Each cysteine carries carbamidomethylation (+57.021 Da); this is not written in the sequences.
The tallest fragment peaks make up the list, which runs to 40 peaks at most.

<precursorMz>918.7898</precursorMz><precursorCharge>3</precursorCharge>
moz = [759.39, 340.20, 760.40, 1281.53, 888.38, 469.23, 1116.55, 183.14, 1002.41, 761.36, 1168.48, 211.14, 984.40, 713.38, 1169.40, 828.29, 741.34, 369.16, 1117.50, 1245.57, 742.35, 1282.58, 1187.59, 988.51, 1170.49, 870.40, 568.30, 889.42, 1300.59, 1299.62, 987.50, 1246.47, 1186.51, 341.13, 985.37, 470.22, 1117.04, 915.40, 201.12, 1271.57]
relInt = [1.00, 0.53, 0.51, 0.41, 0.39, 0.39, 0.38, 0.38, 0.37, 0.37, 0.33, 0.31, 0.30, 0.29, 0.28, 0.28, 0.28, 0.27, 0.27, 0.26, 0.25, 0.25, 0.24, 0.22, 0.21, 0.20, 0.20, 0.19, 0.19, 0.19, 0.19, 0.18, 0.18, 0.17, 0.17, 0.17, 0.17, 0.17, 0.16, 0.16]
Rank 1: DLLDFHSSSPSIPLEEVEPAAEIMK (0.90)
Modifications: none
Calculated monoisotopic mass: 2753.3470 Da
Precursor mass error: +0.2 ppm
Matched intensity: 59%
Species: Trichodesmium erythraeum
Neutral mass: 2753.348 Da
Order taken from the database: D1-H6, P10-S11, P13-L14, P19-K25
Fragment matches: 201.12 [a2]; 211.14 [b2-H2O]; 713.38 [a6]; 741.34 [b6]; 759.39 [y7]; 760.40 [y7 iso1]; 828.29 [b7 or y15++]; 870.40 [y8-H2O]; 888.38 [y8]; 889.42 [y8 iso1]; 915.40 [b8]; 984.40 [b9-H2O]; 985.37 [b9-H2O iso1]; 987.50 [y9]; 1002.41 [b9]; 1116.55 [y10]; 1168.48 [b11-H2O]; 1169.40 [b11-H2O iso1]; 1186.51 [b11]; 1245.57 [y11]; 1246.47 [y11 iso1]; 1299.62 [b12]; 1300.59 [b12 iso1]

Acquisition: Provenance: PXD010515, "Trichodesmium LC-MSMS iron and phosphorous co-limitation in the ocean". Sample origin: Trichodesmium erythraeum IMS101. Sample conditions: strain: IMS101. The digest was prepared with trypsin. These spectra were measured on Orbitrap Fusion. Expect fragment mass errors of up to 0.5 m/z.